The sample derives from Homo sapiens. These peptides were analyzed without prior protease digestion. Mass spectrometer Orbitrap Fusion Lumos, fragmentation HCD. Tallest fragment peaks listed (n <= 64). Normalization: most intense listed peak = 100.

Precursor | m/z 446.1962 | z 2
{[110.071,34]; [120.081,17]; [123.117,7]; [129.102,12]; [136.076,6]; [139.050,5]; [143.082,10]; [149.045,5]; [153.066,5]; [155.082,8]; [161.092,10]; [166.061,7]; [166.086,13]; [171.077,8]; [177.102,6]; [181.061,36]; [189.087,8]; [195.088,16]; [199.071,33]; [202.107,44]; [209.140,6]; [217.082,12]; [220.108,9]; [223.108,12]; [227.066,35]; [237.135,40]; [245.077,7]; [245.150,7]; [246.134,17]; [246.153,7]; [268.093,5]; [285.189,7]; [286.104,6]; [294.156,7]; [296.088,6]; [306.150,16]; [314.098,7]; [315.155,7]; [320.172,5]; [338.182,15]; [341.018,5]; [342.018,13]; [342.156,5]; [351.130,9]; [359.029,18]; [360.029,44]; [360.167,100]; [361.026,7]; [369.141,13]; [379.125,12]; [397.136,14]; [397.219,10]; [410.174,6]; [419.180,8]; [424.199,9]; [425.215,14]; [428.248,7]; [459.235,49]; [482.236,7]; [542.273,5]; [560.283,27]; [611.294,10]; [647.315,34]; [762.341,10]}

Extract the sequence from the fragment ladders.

Precursor at m/z 446.1962 and 2+, hence neutral mass 890.378 Da.

y ions: C-terminus first, starting mass water plus a proton (19.018):
y1 166.086: +147.068 = F
y2 223.108: +57.022 = G
y3 360.167: +137.059 = H
y4 459.235: +99.068 = V
y5 560.283: +101.048 = T
y6 647.315: +87.032 = S
y7 762.341: +115.026 = D
Delta mass, final y ion to intact peptide (MH+): 129.04 = E

Matched to EDSTVHGF, 890.377 Da calc.

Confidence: firm, 99%
Labelled peaks:
166.086 y1
223.108 y2
360.167 y3
459.235 y4
560.283 y5
647.315 y6
762.341 y7
245.077 b2
342.156 y3-H2O
542.273 y5-H2O
315.155 y6-H2O^2
227.066 b2-H2O
314.098 b3-H2O
217.082 a2
294.156 int VHG
320.172 int TVH-H2O
338.182 int TVH
425.215 int STVH
110.071 immonium H
120.081 immonium F